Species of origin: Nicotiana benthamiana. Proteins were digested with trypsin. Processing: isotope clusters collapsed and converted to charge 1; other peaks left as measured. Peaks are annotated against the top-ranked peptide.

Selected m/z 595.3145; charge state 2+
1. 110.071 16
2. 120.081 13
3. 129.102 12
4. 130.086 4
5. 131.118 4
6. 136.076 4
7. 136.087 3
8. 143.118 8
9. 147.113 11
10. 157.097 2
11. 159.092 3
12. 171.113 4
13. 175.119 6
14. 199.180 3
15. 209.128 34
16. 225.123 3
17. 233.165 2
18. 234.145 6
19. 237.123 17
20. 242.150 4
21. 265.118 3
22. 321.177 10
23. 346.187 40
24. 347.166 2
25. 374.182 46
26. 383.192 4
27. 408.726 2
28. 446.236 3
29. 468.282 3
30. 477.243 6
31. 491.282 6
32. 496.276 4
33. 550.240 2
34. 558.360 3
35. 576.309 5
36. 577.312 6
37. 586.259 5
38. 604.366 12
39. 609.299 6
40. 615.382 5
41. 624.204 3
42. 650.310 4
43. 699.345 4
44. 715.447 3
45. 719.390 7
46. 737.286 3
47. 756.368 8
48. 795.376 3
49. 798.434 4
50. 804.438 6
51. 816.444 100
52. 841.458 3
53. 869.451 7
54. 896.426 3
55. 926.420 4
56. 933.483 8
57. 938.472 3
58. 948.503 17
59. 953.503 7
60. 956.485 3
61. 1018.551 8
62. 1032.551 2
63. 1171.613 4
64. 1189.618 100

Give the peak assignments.
y1 +K (147.113); y2 +S (234.145); y3 +S (321.177); y5 +GI (491.282); y6 +I (604.366); y7 +D (719.390); y8 +P (816.444); y8++ (408.726); y9 +H (953.503); b7 (756.368); b8 +I (869.451); b9 +S (956.485); y1-H2O (129.102); y1-NH3 (130.086); y8-H2O (798.434); b9-H2O (938.472); internal PDIG (383.192); internal PDIGI (496.276); imm(H) (110.071)

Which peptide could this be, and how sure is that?
HVHPDIGISSK
Probability correct: 90%
Also possible: n/a

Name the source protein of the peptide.
Histone H2B (HIS2B, P93354, Nicotiana tabacum), residues 69 to 79.

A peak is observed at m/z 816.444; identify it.
For m/z 816.444, the assignment is y8: the last 8 residues (PDIGISSK), charge 1+.

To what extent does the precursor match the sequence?
Using the theoretical m/z of 595.3198, one obtains an error of -9.0 ppm.